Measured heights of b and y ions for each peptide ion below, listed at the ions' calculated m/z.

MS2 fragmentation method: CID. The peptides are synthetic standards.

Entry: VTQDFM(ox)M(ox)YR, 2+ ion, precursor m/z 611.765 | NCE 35
1. 175.119[2] "y1"
2. 201.123[4] "b2"
3. 316.630[1] "y4^2"
4. 329.182[2] "b3"
5. 338.182[9] "y2"
6. 390.164[3] "y5^2"
7. 444.209[9] "b4"
8. 447.678[1] "y6^2"
9. 485.218[14] "y3"
10. 511.707[100] "y7^2"
11. 562.231[55] "y8^2"
12. 591.277[4] "b5"
13. 632.253[23] "y4"
14. 738.313[3] "b6"
15. 779.321[23] "y5"
16. 885.348[2] "b7"
17. 894.348[49] "y6"
18. 1022.407[24] "y7"
19. 1048.411[4] "b8"
20. 1123.455[2] "y8"

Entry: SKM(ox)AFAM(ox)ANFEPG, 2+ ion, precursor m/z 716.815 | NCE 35
1. 216.134[1] "b2"
2. 302.135[1] "y3"
3. 363.170[1] "b3"
4. 400.177[1] "b7^2"
5. 434.207[3] "b4"
6. 449.203[1] "y4"
7. 492.717[1] "b9^2"
8. 563.246[2] "y5"
9. 566.252[2] "b10^2"
10. 581.275[10] "b5"
11. 630.773[30] "b11^2"
12. 634.283[3] "y6"
13. 652.312[7] "b6"
14. 673.299[1] "y12^2"
15. 679.299[7] "b12^2"
16. 781.319[4] "y7"
17. 799.348[7] "b7"
18. 852.356[8] "y8"
19. 870.385[5] "b8"
20. 984.428[4] "b9"
21. 999.424[3] "y9"
22. 1070.461[1] "y10"
23. 1131.496[11] "b10"
24. 1217.497[1] "y11"
25. 1260.539[100] "b11"

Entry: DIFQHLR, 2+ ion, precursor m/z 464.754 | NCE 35
1. 175.119[9] "y1"
2. 229.118[18] "b2"
3. 277.164[3] "y4^2"
4. 288.203[18] "y2"
5. 321.156[1] "b5^2"
6. 350.698[100] "y5^2"
7. 376.187[6] "b3"
8. 407.240[25] "y6^2"
9. 425.262[48] "y3"
10. 504.245[2] "b4"
11. 553.320[40] "y4"
12. 641.304[9] "b5"
13. 700.389[79] "y5"
14. 754.388[12] "b6"